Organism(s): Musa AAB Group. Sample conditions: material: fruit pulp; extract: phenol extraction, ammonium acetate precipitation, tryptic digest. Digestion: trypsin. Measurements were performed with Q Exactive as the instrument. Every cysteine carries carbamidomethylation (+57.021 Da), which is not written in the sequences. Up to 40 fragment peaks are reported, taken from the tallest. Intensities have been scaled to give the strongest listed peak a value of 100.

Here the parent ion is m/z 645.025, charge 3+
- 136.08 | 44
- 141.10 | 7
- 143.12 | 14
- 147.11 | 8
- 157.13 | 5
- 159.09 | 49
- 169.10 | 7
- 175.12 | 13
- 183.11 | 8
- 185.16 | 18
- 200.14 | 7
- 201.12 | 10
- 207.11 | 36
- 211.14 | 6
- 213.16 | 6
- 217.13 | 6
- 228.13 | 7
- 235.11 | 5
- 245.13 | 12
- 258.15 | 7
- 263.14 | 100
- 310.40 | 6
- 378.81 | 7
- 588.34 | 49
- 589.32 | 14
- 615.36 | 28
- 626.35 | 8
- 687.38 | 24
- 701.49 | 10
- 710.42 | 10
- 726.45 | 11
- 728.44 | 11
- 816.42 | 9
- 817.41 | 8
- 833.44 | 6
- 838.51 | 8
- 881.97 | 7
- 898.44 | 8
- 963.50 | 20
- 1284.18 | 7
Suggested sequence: VASKLNLPFFEVPTGWK, 90%
Calculated monoisotopic mass: 1932.0509 Da | Matched intensity: 24% | Observed mass: 1932.053 Da
Annotated peaks: immonium W 159.09 | y6 687.38 | y8 963.50 | a2 143.12 | b7 726.45 | y7 816.42 | y1 147.11 | y15^2+ 881.97 | b3 258.15